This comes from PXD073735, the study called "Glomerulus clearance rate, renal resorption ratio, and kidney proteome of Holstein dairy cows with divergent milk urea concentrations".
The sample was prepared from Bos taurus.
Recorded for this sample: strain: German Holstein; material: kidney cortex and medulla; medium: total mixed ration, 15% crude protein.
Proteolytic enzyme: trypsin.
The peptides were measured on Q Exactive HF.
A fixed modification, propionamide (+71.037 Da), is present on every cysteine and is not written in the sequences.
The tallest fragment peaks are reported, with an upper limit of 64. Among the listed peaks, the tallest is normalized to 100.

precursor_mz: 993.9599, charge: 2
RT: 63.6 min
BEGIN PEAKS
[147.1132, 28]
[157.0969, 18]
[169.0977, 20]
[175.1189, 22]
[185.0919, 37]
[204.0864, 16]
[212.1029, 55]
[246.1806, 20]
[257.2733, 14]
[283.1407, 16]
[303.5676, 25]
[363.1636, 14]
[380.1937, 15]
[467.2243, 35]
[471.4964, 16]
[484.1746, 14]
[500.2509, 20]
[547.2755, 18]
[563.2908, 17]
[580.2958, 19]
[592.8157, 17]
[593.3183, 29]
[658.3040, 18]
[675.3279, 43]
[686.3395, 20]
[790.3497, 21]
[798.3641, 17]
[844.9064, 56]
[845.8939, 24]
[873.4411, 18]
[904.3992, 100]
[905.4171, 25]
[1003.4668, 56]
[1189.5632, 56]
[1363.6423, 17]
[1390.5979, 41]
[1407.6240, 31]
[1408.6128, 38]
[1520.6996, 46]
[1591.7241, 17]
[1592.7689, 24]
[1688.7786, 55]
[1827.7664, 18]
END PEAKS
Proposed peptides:
  SPNPALW(+31.99)WVNDQGDEVK | 0.90
Mods: dioxidation on W7; Calculated mass: 1985.9119 Da; Mass error: -3.4 ppm; Share of listed intensity explained: 70%; Bonds covered: 13 of 16; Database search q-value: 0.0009; Source protein: Acyl-coenzyme A synthetase ACSM1, mitochondrial (ACSM1, Q9BEA2); Organism: Bos taurus; Observed mass: 1985.905 Da; Order not shown by the fragments: S1-P2, G13-E15
Ions assigned: 904.3992 y8, 1189.5632 y10, 1003.4668 y9, 844.9064 y14++, 1688.7786 y14, 212.1029 internal PN, 1520.6996 y12, 675.3279 y6, 1390.5979 y11-NH3, 185.0919 b2, 467.2243 b5, 1407.6240 y11, 147.1132 y1, 790.3497 y7, 169.0977 internal PA, 500.2509 internal PALW(+31.99), 246.1806 y2, 658.3040 y6-NH3, 157.0969 a2, 547.2755 y5, 563.2908 b6-NH3, 1591.7241 y13, 798.3641 b7, 283.1407 internal NPA, 380.1937 internal PNPA